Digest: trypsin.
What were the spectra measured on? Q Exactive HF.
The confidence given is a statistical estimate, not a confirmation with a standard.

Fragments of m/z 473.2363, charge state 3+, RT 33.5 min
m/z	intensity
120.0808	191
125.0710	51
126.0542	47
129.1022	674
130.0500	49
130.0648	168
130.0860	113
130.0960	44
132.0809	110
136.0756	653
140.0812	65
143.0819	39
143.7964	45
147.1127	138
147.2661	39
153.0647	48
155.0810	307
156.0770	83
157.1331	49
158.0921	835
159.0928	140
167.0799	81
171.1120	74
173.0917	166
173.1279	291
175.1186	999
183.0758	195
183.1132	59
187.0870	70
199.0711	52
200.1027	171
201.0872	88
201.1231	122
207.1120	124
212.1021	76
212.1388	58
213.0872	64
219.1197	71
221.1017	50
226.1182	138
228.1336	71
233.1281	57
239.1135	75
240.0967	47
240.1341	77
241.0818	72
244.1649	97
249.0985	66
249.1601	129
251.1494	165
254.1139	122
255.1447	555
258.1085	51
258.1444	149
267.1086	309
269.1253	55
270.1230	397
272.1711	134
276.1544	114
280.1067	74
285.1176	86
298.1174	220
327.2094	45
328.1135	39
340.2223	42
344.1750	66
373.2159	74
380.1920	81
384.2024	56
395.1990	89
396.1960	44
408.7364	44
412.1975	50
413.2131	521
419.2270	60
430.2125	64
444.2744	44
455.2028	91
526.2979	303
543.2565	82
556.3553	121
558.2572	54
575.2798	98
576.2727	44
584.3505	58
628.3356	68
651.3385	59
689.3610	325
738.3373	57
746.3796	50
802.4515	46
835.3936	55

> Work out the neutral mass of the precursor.
1416.687 Da, calculated as (m/z − 1.00728) × 3.

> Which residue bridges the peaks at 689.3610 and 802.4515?
The interval measures 113.0905 and matches leucine or isoleucine (L/I), residue mass 113.0841.

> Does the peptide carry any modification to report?
Modifications to report: none.

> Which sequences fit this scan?
EAAQESLYIHEK (99%)

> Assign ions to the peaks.
147.1127 = y1, 276.1544 = y2, 413.2131 = y3, 207.1120 = y3²⁺, 526.2979 = y4, 689.3610 = y5, 802.4515 = y6, 201.0872 = b2, 129.1022 = y1-H2O, 130.0860 = y1-NH3, 258.1444 = y2-H2O, 395.1990 = y3-H2O, 183.0758 = b2-H2O, 254.1139 = b3-H2O, 173.0917 = a2, 380.1920 = int IHE, 543.2565 = int YIHE, 136.0756 = immonium Y

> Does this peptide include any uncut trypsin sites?
None were missed.

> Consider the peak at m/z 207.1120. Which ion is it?
Peak at m/z 207.1120, assigned y3²⁺: the last 3 residues (HEK), charge 2+.

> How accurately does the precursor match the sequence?
Using the theoretical m/z of 473.2368, one obtains an error of -1.0 ppm.

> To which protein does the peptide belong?
ATPase inhibitor, mitochondrial (Aud_000448, A0A8H3S8R3, Aspergillus udagawae), residues 50 to 61 (not unique: other genes encoding it, 1).